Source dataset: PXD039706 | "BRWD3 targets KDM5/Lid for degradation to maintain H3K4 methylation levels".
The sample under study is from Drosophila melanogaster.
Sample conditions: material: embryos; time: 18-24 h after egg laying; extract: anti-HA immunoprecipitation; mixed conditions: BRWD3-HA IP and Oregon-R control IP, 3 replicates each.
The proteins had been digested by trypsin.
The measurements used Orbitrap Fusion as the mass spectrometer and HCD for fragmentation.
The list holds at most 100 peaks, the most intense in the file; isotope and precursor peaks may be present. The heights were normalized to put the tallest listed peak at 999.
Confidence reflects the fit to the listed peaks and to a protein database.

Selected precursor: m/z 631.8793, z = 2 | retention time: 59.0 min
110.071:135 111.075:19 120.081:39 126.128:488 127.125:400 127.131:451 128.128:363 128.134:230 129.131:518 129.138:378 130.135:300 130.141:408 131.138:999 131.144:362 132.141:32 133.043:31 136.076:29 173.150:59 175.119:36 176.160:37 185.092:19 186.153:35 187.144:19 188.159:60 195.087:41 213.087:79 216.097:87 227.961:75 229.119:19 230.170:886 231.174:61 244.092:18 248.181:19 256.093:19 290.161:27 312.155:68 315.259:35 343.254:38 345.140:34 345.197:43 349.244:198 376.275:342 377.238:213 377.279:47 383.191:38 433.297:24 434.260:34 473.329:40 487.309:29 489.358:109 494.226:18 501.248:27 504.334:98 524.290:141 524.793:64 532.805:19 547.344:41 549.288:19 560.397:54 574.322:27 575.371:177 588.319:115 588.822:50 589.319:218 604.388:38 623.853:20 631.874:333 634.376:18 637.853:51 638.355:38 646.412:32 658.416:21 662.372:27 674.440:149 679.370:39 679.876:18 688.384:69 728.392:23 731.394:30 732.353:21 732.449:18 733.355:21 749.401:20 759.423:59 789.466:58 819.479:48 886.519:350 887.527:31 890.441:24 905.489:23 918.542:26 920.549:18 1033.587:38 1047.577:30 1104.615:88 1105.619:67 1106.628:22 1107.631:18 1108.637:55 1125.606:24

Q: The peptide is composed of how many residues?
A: Peptide length = 7 residues.

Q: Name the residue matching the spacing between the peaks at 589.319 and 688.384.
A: Peak-to-peak difference 99.065; matches valine (V), residue mass 99.068.

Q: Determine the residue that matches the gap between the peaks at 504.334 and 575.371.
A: The gap is 71.037, which matches alanine (A), residue mass 71.037.

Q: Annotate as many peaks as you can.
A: 120.08 immonium F | 126.13 tag reporter | 127.13 tag reporter | 127.13 tag reporter | 128.13 tag reporter | 128.13 tag reporter | 129.13 tag reporter | 129.14 tag reporter | 130.14 tag reporter | 130.14 tag reporter | 131.14 tag reporter | 131.14 tag reporter | 132.14 tag reporter M+1 | 230.17 cleaved tag | 231.17 cleaved tag M+1 | 312.16 int. PDV | 349.24 a(1) | 376.28 y(1) | 377.24 b(1) | 377.28 y(1) M+1 | 383.19 int. PDVA | 487.31 y(2)-NH3 | 504.33 y(2) | 575.37 y(3) | 589.32 b(3) | 631.87 p 2+ | 674.44 y(4) | 688.38 b(4) | 759.42 b(5) | 789.47 y(5) | 886.52 y(6) | 887.53 y(6) M+1

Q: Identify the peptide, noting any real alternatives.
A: [TMT6plex]-FPDVAQK[TMT6plex] (confidence 99%)